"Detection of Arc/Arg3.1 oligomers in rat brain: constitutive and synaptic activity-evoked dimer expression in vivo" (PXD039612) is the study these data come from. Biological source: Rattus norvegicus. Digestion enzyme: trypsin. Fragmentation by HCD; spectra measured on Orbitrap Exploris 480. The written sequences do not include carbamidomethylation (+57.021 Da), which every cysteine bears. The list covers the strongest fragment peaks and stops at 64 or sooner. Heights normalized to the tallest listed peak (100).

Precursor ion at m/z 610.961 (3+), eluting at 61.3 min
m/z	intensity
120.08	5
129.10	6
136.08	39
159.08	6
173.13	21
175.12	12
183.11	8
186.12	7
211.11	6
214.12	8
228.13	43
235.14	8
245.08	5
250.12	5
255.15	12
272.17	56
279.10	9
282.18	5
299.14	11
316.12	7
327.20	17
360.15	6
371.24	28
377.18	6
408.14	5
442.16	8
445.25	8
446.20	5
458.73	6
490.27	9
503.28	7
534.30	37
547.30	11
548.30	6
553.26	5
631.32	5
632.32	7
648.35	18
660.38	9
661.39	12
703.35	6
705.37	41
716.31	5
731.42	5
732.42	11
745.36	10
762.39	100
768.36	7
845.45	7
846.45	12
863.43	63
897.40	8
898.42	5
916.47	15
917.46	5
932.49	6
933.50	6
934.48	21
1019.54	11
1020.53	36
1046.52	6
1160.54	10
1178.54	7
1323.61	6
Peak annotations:
m/z 175.12: y1+
m/z 272.17: y2+
m/z 371.24: y3+
m/z 186.12: y3++
m/z 534.30: y4+
m/z 648.35: y5+
m/z 705.37: y6+
m/z 762.39: y7+
m/z 863.43: y8+
m/z 934.48: y9+
m/z 1178.54: y11+
m/z 228.13: b2+
m/z 327.20: b3+
m/z 490.27: b4+
m/z 768.36: b6+
m/z 897.40: b7+
m/z 255.15: y2-NH3+
m/z 631.32: y5-NH3+
m/z 745.36: y7-NH3+
m/z 916.47: y9-H2O+
m/z 458.73: y9-H2O++
m/z 1160.54: y11-H2O+
m/z 1323.61: y12-H2O+
m/z 211.11: b2-NH3+
m/z 159.08: TG internal
m/z 214.12: NV internal
m/z 245.08: N(+0.98)E internal
m/z 279.10: YN(+0.98) internal
m/z 377.18: NVY internal
m/z 408.14: YN(+0.98)E internal
m/z 442.16: YYN(+0.98) internal
m/z 136.08: immonium Y
Call: INVYYN(+0.98)EATGGNYVPR, 98%
Modifications: deamidation on N6; Elemental formula: C82H119N21O27; Monoisotopic mass: 1829.8584 Da; Explained intensity: 70%; Backbone bonds with an ion: 14 of 15; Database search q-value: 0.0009; Protein: Tubulin beta chain (Tubb4a, A6KQR9); Protein positions: 47-62; Protein's organism: Rattus norvegicus; Observed mass: 1829.861 Da